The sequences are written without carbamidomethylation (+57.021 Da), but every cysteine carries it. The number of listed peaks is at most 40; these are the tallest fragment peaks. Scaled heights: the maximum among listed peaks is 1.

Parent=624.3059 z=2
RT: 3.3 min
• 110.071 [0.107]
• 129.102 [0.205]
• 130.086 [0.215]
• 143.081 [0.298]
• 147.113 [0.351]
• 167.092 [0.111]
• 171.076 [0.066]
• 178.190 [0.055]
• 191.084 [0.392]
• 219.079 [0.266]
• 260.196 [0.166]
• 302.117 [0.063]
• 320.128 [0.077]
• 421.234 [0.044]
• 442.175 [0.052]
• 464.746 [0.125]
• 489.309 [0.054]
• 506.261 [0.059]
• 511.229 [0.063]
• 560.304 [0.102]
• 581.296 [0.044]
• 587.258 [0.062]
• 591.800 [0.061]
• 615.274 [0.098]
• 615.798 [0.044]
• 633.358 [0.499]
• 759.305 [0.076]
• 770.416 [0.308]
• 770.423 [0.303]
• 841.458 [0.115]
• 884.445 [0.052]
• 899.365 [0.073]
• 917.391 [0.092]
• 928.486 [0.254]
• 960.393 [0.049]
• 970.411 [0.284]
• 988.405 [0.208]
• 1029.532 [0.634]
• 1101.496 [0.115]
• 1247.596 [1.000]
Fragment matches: {"y1": 147.113, "y2": 260.196, "y5": 489.309, "y7": 633.358, "y8": 770.416, "y9": 841.458, "y9 2+": 421.234, "y10": 928.486, "y10 2+": 464.746, "y11": 1029.532, "b2": 219.079, "b3": 320.128, "b8": 759.305, "b10": 917.391, "b11": 988.405, "b12": 1101.496, "y1-H2O": 129.102, "y1-NH3": 130.086, "y11-H2O 2+": 506.261, "b3-H2O": 302.117, "b10-H2O": 899.365, "b11-H2O": 970.411, "a2": 191.084, "p-NH3 2+": 615.798, "H immonium": 110.071}
Proposed sequence: SMTSAHGSASALK, high
Intensity explained: 67% | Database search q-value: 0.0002 | Observed mass: 1246.597 Da | Order not fixed by the main ion series: S1-M2, G7-S8, A9-S10

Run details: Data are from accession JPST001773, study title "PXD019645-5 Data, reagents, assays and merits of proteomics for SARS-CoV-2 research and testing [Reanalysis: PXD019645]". Enzyme: trypsin. Instrument = Orbitrap Fusion Lumos.